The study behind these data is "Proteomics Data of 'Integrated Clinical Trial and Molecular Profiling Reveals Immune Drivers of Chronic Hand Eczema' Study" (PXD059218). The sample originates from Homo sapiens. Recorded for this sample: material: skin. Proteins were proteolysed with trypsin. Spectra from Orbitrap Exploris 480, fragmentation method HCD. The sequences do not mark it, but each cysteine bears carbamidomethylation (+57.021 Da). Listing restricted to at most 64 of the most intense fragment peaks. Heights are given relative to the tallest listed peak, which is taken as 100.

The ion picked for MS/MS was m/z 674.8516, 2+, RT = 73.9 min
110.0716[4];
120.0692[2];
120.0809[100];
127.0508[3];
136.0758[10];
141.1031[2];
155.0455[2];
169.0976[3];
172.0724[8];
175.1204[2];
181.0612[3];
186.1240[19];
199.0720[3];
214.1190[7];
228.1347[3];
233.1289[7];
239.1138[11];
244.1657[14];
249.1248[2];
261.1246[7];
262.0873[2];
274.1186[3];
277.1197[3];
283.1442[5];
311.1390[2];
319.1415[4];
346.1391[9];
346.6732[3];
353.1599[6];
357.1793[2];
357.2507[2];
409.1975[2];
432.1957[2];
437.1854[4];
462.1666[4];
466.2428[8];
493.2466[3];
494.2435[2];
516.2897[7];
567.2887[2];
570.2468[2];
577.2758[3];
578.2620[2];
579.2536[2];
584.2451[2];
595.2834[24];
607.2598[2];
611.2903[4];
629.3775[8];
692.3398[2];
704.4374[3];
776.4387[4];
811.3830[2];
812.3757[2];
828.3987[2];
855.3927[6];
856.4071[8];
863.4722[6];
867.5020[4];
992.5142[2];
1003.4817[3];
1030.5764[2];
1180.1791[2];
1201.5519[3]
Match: GNFYYFSLIPK - almost certain, 99%
Mods: none; Theoretical neutral mass: 1347.6863 Da; Error: +1.7 ppm; Backbone bonds with an ion: 6 of 10; Protein: C-type lectin domain family 4 member K (CD207, Q9UJ71); Observed mass: 1347.689 Da; Order not shown by the fragments: G1-N2, F6-L8, P10-K11
Assignments:
110.0716[4] (?);
120.0692[2] (?);
120.0809[100] (Imm-F);
127.0508[3] (?);
136.0758[10] (Imm-Y);
141.1031[2] (?);
155.0455[2] (b2-NH3);
169.0976[3] (?);
172.0724[8] (b2);
175.1204[2] (?);
181.0612[3] (?);
186.1240[19] (?);
199.0720[3] (?);
214.1190[7] (?);
228.1347[3] (?);
233.1289[7] (?);
239.1138[11] (?);
244.1657[14] (y2);
249.1248[2] (?);
261.1246[7] (?);
262.0873[2] (?);
274.1186[3] (?);
277.1197[3] (?);
283.1442[5] (?);
311.1390[2] (?);
319.1415[4] (b3);
346.1391[9] (?);
346.6732[3] (?);
353.1599[6] (?);
357.1793[2] (?);
357.2507[2] (y3);
409.1975[2] (?);
432.1957[2] (?);
437.1854[4] (?);
462.1666[4] (?);
466.2428[8] (?);
493.2466[3] (?);
494.2435[2] (?);
516.2897[7] (?);
567.2887[2] (?);
570.2468[2] (?);
577.2758[3] (?);
578.2620[2] (?);
579.2536[2] (?);
584.2451[2] (?);
595.2834[24] (?);
607.2598[2] (?);
611.2903[4] (?);
629.3775[8] (?);
692.3398[2] (?);
704.4374[3] (y6);
776.4387[4] (?);
811.3830[2] (?);
812.3757[2] (?);
828.3987[2] (?);
855.3927[6] (?);
856.4071[8] (?);
863.4722[6] (?);
867.5020[4] (y7);
992.5142[2] (?);
1003.4817[3] (?);
1030.5764[2] (?);
1180.1791[2] (?);
1201.5519[3] (?)